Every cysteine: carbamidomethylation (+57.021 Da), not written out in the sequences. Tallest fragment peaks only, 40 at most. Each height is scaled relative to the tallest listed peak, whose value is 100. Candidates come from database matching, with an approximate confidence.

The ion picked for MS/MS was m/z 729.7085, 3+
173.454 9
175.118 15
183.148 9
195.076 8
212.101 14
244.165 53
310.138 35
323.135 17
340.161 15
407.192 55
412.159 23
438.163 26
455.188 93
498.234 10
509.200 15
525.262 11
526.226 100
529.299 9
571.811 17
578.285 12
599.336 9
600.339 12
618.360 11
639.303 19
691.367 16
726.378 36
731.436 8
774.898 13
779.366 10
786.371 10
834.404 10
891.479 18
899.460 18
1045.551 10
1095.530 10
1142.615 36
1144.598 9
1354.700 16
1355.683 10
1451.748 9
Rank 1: (+26)-QGQDAIPPPDPGEQIFNLPK
Confidence in the match: probable
PTMs: an acetaldehyde adduct on the N-terminus | Calculated monoisotopic mass: 2186.1008 Da | Precursor mass error: +1.3 ppm | Intensity explained: 74% | Species: Mus musculus | Stretches of unproven order: Q1-G2, P9-D10, G12-Q14, F16-L18, P19-K20
Matched peaks: b2-NH3 195.076, b2 212.101, y2 244.165, internal PPD 310.138, b3-NH3 323.135, b3 340.161, internal PPPD 407.192, b4-NH3 438.163, b4 455.188, b5-NH3 509.200, internal PGEQI 525.262, b5 526.226, y10++ 571.811, y5 618.360, b6 639.303, y13++ 726.378, y6 731.436, y14++ 774.898, y9 1045.551, y10 1142.615, y12 1354.700, y13 1451.748

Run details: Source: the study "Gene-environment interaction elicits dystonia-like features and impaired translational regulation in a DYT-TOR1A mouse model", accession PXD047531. The analysed material came from Mus musculus. Conditions of this sample: material: cerebral cortex; treatment: naive (no nerve injury); fraction: 5. Protein cleavage by trypsin. MS/MS on Orbitrap Fusion, fragmentation by HCD.